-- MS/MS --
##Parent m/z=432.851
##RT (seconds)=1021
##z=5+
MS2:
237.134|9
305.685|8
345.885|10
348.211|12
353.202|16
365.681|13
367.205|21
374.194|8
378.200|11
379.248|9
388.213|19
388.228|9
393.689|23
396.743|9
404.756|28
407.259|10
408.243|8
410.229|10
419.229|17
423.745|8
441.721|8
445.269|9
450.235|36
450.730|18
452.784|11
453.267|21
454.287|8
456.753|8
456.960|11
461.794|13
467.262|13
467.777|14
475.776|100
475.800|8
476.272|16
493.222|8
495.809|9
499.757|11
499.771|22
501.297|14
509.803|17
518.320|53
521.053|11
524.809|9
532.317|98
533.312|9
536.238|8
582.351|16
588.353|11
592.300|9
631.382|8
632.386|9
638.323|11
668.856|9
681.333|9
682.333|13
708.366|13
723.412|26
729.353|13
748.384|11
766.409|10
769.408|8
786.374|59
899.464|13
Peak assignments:
m/z 631.38: y(11) 2+
m/z 786.37: b(8)
m/z 899.46: b(9) +L
m/z 453.27: y(8)-H2O 2+
Candidate peptides:
1) GIGDDVTQLIPKTKIPAHTR 40%
Neutral mass: 2159.219 Da

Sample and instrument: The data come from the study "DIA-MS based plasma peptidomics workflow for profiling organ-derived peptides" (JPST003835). The biological material was derived from Mus musculus. Experimental condition: material: liver; extract: endogenous peptide extract. No protease digestion was performed before the peptides were measured. Note that the instrument was timsTOF HT.